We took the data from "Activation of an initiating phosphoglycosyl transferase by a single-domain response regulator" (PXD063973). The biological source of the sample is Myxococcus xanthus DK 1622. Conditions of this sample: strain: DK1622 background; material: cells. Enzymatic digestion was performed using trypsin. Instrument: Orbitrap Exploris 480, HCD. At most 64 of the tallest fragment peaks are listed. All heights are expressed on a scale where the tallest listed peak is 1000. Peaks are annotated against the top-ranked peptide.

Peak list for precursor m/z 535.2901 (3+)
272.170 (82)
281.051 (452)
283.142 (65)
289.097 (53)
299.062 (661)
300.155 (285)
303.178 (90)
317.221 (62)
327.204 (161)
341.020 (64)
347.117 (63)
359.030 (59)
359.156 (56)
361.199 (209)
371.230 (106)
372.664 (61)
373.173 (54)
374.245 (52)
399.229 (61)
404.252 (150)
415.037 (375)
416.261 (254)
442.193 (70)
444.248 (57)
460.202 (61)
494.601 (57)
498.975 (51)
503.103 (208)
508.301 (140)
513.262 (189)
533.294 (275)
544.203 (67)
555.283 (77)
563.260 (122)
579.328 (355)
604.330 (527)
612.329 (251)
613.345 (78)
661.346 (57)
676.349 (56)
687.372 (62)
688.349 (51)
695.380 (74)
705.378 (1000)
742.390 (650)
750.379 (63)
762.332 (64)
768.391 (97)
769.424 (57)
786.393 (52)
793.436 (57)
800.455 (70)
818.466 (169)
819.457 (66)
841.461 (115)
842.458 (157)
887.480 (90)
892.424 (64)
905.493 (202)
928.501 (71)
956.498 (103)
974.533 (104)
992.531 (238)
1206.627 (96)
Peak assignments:
- y3, 317.221
- y4, 404.252
- y5, 533.294
- y6, 604.330
- y7, 705.378
- y8, 818.466
- y9, 905.493
- y10, 992.531
- y12, 1206.627
- b3, 327.204
- b5, 513.262
- b6, 612.329
- b8, 786.393
- y7-18, 687.372
- y7-17, 688.349
- y8-18, 800.455
- y9-18, 887.480
- y9-18^2, 444.248
- y10-18, 974.533
- b8-18, 768.391
- internal LAD, 300.155
- internal AESA, 359.156
- internal ADVS, 373.173
Proposed sequence: NVLADVSSLTAESAVK (very high)
PTMs: none | Elemental formula: C68H118N18O26 | Monoisotopic mass: 1602.8465 Da | Error: +1.2 ppm | Intensity explained: 43% | Bond coverage: 11 of 15 | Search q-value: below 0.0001 | Protein match: Kinetoplast-associated protein (MXAN_2297, Q1DA05) | Position in protein: 52-67 | Species: Myxococcus xanthus